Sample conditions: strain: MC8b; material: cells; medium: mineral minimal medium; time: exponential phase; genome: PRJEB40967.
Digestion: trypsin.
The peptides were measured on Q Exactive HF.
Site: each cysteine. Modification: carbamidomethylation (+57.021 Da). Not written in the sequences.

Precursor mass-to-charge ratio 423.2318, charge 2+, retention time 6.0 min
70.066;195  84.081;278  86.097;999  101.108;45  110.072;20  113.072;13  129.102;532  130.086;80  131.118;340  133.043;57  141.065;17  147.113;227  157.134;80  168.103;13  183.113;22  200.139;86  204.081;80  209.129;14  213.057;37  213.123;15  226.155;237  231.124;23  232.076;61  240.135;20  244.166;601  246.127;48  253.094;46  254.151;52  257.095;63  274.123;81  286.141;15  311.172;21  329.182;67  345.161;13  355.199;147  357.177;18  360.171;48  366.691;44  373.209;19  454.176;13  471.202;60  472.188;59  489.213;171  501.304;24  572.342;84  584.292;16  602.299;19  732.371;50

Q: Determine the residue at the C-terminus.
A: Residue: lysine (K).

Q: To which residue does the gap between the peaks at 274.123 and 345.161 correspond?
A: For a gap of 71.038, the match is alanine (A), with residue mass 71.037.

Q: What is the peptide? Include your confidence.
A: LCAKEPK
Confidence: 99%
Other contenders: none close

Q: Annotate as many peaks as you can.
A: {"y1 +K": 147.113, "y2 +P": 244.166, "y3 +E": 373.209, "y4 +K": 501.304, "y5 +A": 572.342, "y6 +C": 732.371, "y6++": 366.691, "b2 +LC": 274.123, "b3 +A": 345.161, "b5 +KE": 602.299, "y1-H2O": 129.102, "y1-NH3": 130.086, "y2-H2O": 226.155, "y3-H2O": 355.199, "b5-H2O": 584.292, "a2": 246.127, "internal AK": 200.139, "internal CA-CO": 204.081, "internal CA": 232.076, "internal AKE-H2O": 311.172, "internal AKE": 329.182, "internal CAK": 360.171, "internal CAKE": 489.213, "immonium P": 70.066, "immonium K-NH3": 84.081, "immonium L/I": 86.097, "immonium K": 101.108, "immonium C(cam)": 133.043}

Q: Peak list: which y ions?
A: y1, y2, y3, y4, y5 and y6.

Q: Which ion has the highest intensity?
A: m/z 86.097, ion immonium L/I, the immonium ion of leucine or isoleucine.

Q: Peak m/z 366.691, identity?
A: The ion y6++ accounts for m/z 366.691: the last 6 residues (CAKEPK), charge 2+.

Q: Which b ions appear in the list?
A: b2, b3 and b5.